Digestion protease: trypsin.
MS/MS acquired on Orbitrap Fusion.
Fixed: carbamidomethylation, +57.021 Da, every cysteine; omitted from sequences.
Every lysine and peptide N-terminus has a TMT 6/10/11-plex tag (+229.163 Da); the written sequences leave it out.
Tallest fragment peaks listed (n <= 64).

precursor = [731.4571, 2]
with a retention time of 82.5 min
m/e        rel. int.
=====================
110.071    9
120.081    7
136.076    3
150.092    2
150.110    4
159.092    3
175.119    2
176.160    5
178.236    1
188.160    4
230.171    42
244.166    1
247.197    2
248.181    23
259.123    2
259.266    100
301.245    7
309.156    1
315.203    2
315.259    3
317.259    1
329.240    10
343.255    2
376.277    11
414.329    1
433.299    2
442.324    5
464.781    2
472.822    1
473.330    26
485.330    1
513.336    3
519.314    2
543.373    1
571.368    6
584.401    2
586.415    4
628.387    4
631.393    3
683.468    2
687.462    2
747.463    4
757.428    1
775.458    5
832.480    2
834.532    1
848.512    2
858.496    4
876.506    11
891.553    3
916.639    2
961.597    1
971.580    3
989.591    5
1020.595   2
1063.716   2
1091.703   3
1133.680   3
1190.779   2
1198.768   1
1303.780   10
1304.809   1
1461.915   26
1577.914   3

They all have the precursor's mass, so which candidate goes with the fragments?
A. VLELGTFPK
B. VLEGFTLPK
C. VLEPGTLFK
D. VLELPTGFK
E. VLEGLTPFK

Chosen: B (VLEGFTLPK). Ion types: b and y; matched: 9 for A, 15 for B, 7 for C, 7 for D and 9 for E.

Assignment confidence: 99%
Identified fragments:
y1 +K 376.277
y2 +P 473.330
y3 +L 586.415
y4 +T 687.462
y5 +F 834.532
y6 +G 891.553
y7 +E 1020.595
y8 +L 1133.680
b1 +V 329.240
b2 +L 442.324
b3 +E 571.368
b4 +G 628.387
b5 +F 775.458
b6 +T 876.506
b7 +L 989.591
b6-H2O 858.496
b7-H2O 971.580
a1 301.245
a2 414.329
a3 543.373
a5 747.463
a6 848.512
a7 961.597
precursor 1461.915
F immonium 120.081
cleaved tag 230.171